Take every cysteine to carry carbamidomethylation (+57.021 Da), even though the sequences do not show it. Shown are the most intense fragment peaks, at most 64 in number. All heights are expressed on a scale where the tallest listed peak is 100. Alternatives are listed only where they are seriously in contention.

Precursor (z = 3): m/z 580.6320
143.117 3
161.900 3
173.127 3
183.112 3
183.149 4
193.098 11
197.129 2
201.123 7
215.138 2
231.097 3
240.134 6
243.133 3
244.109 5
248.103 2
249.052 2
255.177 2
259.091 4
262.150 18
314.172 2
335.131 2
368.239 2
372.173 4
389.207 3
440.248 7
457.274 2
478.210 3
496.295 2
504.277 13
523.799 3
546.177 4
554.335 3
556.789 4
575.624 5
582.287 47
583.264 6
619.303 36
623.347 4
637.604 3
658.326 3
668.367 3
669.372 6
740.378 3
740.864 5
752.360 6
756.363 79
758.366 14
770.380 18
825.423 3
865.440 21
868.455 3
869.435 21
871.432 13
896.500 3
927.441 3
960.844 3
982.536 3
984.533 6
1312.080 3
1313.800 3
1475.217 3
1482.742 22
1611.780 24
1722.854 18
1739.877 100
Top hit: KQ(+0.98)ELEEILHDLESR - high, 85%
Modifications: deamidation on Q2
Formula: C74H122N20O28
Monoisotopic mass: 1738.8737 Da
Intensity explained: 59%
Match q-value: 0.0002
Source protein: Myosin-10 (MYH10, P35580)
Taxon: Homo sapiens
Measured neutral mass: 1738.874 Da
Stretches of unproven order: E3-E6, L11-E12, S13-R14
Fragment matches:
m/z 215.138: internal EL-CO
m/z 231.097: internal Q(+0.98)E-CO
m/z 240.134: b2-H2O
m/z 243.133: internal EL
m/z 259.091: internal Q(+0.98)E
m/z 262.150: y2
m/z 372.173: internal Q(+0.98)EL
m/z 504.277: y4
m/z 619.303: y5
m/z 756.363: y6
m/z 758.366: b6
m/z 869.435: y7
m/z 871.432: b7
m/z 982.536: y8
m/z 984.533: b8
m/z 1482.742: y12
m/z 1611.780: y13
m/z 1739.877: precursor

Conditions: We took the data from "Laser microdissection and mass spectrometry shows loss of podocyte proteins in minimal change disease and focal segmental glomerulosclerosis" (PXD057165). The sample under study is from Homo sapiens. Conditions of this sample: material: kidney glomeruli (laser-microdissected, FFPE biopsy); clinical group: control (time zero kidney transplant). The sample was digested using trypsin. The data come from Q Exactive.